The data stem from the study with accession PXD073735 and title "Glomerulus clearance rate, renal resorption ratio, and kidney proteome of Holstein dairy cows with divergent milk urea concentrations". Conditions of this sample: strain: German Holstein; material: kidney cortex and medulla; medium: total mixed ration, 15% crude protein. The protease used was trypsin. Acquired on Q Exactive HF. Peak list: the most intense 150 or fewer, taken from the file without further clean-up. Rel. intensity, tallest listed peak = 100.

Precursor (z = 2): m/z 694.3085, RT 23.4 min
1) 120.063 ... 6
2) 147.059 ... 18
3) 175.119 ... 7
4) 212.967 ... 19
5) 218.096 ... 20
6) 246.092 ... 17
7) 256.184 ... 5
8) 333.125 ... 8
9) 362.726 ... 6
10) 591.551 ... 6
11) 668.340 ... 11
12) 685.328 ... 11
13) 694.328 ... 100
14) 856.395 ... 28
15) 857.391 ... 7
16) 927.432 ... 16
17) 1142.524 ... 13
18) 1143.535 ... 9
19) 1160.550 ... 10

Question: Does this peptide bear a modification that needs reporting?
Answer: Yes, list propionamide on C1.

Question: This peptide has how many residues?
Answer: Residue count: 13.

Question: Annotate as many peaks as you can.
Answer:
- 175.12: y1 +R
- 668.34: y6
- 856.40: y8 +GM
- 927.43: y9 +A
- 1142.52: y11 +SQ
- 246.09: b2 +C[Propionamide]A
- 333.13: b3 +S
- 147.06: a1
- 218.10: a2
- 857.39: y8 iso1
- 1143.54: y11 iso1

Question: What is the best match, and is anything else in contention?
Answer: C[Propionamide]ASQAGMTAYGTR (prob. 0.99)

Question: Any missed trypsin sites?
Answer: Missed cleavages: none.

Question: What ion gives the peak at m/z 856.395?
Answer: The annotation at m/z 856.395 is y8, which stands for the last 8 residues (GMTAYGTR), charge 1+.

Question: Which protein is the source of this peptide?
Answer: Calponin-3 (CNN3, Q32L92), residues 173 to 185; number of other genes with the same peptide: 1.